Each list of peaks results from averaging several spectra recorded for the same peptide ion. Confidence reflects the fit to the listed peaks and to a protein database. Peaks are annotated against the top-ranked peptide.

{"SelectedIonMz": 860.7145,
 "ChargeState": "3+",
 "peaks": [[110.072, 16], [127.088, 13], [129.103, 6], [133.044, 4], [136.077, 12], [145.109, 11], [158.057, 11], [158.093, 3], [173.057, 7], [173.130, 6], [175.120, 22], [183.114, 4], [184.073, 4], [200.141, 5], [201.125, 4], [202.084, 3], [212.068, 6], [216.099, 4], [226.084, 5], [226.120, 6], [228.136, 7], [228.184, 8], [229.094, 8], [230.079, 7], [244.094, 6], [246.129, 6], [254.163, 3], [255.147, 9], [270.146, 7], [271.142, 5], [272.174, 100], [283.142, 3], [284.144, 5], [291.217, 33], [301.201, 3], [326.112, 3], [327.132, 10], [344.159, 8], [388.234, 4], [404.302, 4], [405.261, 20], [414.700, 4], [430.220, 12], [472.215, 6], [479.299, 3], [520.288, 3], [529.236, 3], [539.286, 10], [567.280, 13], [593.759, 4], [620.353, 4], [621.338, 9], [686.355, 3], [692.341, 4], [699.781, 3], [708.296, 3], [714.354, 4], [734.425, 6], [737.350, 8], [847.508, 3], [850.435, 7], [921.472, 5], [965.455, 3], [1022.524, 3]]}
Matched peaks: 110.072 = imm. H; 133.044 = imm. C(cam); 145.109 = tag ion; 158.093 = y1-NH3; 173.130 = internal-SI-CO; 175.120 = y1; 183.114 = internal-SI-H2O; 201.125 = internal-SI; 202.084 = internal-ND-CO; 216.099 = internal-NE-CO; 226.084 = internal-NE-H2O; 229.094 = internal-NN; 230.079 = internal-ND; 244.094 = internal-NE; 254.163 = y2-H2O; 255.147 = y2-NH3; 272.174 = y2; 284.144 = b4^2; 414.700 = b6^2; 430.220 = b3; 472.215 = b7^2; 529.236 = b8^2; 539.286 = a4; 567.280 = b4; 593.759 = b9^2; 686.355 = a5; 692.341 = y6; 699.781 = b11-NH3^2; 708.296 = b11^2; 714.354 = b5; 965.455 = y8
Match: (+144.10)-GNNHFNDNENDSIC(+57.02)IGTFDPR [0.99]
Modified residues: an iTRAQ 4-plex tag on the N-terminus and carbamidomethylation on C14
Theoretical neutral mass: 2579.1217 Da
Backbone bonds with an ion: 12 of 20
Order not fixed by the main ion series: G1-N3, N10-D11, S12-I13, C14-I15, G16-D19

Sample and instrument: Organism(s): Plasmodium falciparum. Method used for fragmentation: HCD.